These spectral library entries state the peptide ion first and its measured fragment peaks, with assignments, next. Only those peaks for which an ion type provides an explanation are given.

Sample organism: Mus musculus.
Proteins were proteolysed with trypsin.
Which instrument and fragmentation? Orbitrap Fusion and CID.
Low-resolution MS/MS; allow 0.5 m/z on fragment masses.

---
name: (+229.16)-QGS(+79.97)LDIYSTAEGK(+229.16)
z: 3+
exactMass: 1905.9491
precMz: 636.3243
peak_mz: [376.31, 377.42, 411.19, 433.30, 434.23, 462.40, 543.99, 562.36, 563.34, 587.29, 624.35, 664.54, 673.39, 728.83, 734.47, 737.69, 923.47, 924.42, 1086.46]
abundance: [130, 16, 22, 556, 75, 25, 228, 426, 80, 39, 426, 999, 203, 34, 20, 138, 122, 31, 82]
assignment: ["y1", "y1 isotope", "y6^2", "y2", "y2 isotope", "b6^2", "b7^2", "y3", "y3 isotope", "b8^2", "b10-98^2", "b10-18^2", "b10^2", "b11-18^2", "y5", "b11^2 or y11-18^2", "b6", "b6 isotope", "b7"]
Certainty: fairly confident, 95%

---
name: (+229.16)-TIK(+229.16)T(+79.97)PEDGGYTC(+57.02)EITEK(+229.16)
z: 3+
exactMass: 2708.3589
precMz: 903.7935
peak_mz: [376.15, 442.78, 606.42, 613.37, 641.77, 662.51, 752.05, 864.76, 871.22, 884.61, 947.00, 1052.66, 1084.67, 1109.52, 1386.62, 1727.75, 1728.66]
abundance: [52, 464, 48, 59, 70, 319, 45, 143, 999, 129, 37, 28, 47, 120, 190, 101, 43]
assignment: ["y1", "b4-98^2", "y3", "b7-98^2", "b8-98^2", "b7^2", "b10-98^2", "y13^2", "p-98^3", "b4-98", "b13-98^2", "b14^2", "y15-98^2", "y7", "y10", "y13", "y13 isotope"]
Certainty: fairly confident, 95%

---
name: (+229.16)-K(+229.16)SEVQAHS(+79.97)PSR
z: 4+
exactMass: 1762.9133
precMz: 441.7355
peak_mz: [175.17, 283.20, 332.28, 359.15, 360.16, 367.65, 402.39, 417.33, 428.15, 429.15, 469.25, 515.93, 526.21, 551.47]
abundance: [21, 21, 47, 184, 31, 22, 101, 999, 55, 18, 179, 192, 29, 270]
assignment: ["y1", "y5-98^2", "y5^2", "y3", "y3 isotope", "y6^2", "b3^2", "p-98^4", "y4-98", "y4-98 isotope", "b8^3 or b9-98^3", "b5^2", "y4", "b6^2"]
Certainty: fairly confident, 95%